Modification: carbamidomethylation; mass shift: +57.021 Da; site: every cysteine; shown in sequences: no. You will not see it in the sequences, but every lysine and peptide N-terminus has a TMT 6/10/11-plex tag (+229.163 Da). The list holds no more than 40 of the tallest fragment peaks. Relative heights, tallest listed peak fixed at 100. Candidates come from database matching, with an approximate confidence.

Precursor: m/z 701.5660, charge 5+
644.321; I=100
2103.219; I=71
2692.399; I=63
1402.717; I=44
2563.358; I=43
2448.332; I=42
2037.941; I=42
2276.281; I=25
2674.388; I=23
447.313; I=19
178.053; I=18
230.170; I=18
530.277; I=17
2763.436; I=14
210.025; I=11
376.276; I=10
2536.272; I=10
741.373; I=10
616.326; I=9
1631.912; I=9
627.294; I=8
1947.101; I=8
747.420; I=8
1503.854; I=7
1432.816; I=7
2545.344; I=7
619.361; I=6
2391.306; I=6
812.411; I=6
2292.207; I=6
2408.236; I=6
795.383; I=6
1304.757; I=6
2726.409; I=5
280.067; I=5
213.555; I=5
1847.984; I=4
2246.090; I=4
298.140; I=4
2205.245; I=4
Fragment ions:
- y1, 376.276
- y2, 447.313
- y4, 619.361
- y6, 747.420
- y9, 1304.757
- y10, 1432.816
- y11, 1503.854
- y12, 1631.912
- y14, 1847.984
- y15, 2205.245
- y16, 2276.281
- y17, 2391.306
- y18, 2448.332
- y19, 2563.358
- y20, 2692.399
- y21, 2763.436
- b3, 530.277
- b4, 644.321
- b5, 741.373
- b6, 812.411
- y19-H2O, 2545.344
- y20-H2O, 2674.388
- b4-NH3, 627.294
- b6-NH3, 795.383
- a4, 616.326
- internal PAE, 298.140
- intact tag, 230.170
ID: EGNNPAEN[Deamidated]GDAKTDQAQKAEGAGDAK
Confidence: 90%
Calculated monoisotopic mass: 3502.7947 Da | Precursor mass error: -0.3 ppm | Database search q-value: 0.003 | Source protein: Non-histone chromosomal protein HMG-17 (HMGN2, P05204)

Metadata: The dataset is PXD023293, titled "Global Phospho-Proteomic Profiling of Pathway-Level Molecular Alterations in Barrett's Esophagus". Species sampled: Homo sapiens. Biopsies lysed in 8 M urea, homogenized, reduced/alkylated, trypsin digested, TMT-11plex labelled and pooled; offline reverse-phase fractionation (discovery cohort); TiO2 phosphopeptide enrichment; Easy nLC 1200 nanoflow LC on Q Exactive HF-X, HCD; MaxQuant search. Recorded for this sample: material: esophageal biopsy; multiplexed: Barrett's esophagus, paired adjacent normal and non-Barrett's control biopsies. Cleaved with trypsin. The measurements were made on Q Exactive HF-X. Charge deconvolution was applied to those fragments whose charge was readable.